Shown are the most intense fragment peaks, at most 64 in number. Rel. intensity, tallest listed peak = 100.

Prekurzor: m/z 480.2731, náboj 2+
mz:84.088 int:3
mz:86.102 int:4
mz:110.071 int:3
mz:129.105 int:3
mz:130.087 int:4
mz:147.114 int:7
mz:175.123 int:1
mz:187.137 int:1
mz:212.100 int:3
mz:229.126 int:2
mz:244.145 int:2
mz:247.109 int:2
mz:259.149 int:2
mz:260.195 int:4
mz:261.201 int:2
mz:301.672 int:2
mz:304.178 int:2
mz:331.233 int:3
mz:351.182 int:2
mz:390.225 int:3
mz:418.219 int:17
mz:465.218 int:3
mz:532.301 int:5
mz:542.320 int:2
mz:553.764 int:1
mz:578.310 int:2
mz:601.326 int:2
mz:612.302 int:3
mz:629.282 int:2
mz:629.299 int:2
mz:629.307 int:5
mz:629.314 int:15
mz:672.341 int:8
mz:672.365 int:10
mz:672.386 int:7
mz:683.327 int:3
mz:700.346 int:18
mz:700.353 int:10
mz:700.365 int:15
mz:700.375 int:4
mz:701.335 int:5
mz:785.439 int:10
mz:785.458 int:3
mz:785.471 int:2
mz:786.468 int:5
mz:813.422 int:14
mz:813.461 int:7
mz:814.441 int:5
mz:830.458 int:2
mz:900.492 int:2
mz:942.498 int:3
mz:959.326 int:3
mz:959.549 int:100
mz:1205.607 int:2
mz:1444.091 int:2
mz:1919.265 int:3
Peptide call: RFNPNAIK
Probability correct: 0.98
Could also be: nothing close
Modified residues: none; Formula: C43H70N14O11; Calculated monoisotopic mass: 958.5348 Da; Mass error: -3.3 ppm; Matched intensity: 26%; Cleavages seen: 5 of 7; Measured neutral mass: 958.532 Da; Order not shown by the fragments: R1-F2, P4-N5
Assignments: 147.114 y1; 260.195 y2; 331.233 y3; 542.320 y5; 304.178 b2; 418.219 b3; 629.314 b5; 700.353 b6; 813.422 b7; 130.087 y1-NH3; 683.327 b6-NH3; 390.225 a3; 785.439 a7

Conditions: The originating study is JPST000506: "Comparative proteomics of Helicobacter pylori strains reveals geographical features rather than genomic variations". The study profiles the whole proteomes of 7 Helicobacter pylori strains by LC-MS/MS. It searches the data against a non-redundant tryptic peptide database built from 52 sequenced H. pylori genomes, so that strains without a sequenced genome can also be analysed. Strains are clustered by proteome profile and compared with genome-based clustering, and phosphorylation sites are identified. Recorded for this sample: organism: Helicobacter pylori. Cleaved with trypsin.